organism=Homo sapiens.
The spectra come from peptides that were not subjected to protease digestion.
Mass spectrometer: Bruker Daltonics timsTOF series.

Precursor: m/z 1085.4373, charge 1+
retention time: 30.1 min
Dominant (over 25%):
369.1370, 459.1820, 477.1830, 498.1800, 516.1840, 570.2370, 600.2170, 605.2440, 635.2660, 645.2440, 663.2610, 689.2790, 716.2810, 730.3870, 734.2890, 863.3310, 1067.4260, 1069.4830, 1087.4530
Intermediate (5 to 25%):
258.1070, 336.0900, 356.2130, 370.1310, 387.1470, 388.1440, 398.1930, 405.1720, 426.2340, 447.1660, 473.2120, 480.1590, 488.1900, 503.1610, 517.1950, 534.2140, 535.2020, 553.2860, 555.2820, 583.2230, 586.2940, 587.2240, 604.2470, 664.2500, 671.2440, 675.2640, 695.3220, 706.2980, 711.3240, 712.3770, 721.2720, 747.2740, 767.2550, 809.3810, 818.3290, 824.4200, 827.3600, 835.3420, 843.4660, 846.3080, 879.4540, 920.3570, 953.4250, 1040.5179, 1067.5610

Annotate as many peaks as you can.
y5: 570.2370
y7: 827.3600
b3: 387.1470
b4: 516.1840
b5: 663.2610
b6: 734.2890
b7: 863.3310
b8: 920.3570
y4-H2O: 405.1720
b4-H2O: 498.1800
b5-H2O: 645.2440
b6-H2O: 716.2810
b7-NH3: 846.3080
a4: 488.1900
a5: 635.2660
a6: 706.2980
a7: 835.3420
prec-H2O: 1067.4260
EQ internal: 258.1070
EQEF internal: 534.2140
b3 isotope: 388.1440
b4 isotope: 517.1950

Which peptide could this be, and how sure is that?
* EEQEFAEGF	99%

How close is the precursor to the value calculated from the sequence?
m/z (calc) = 1085.4422; error = -4.5 ppm.

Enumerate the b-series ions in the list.
b3, b4, b5, b6, b7 and b8.

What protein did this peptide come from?
Transcription factor JunD (JUND, P17535), residues 132 to 140.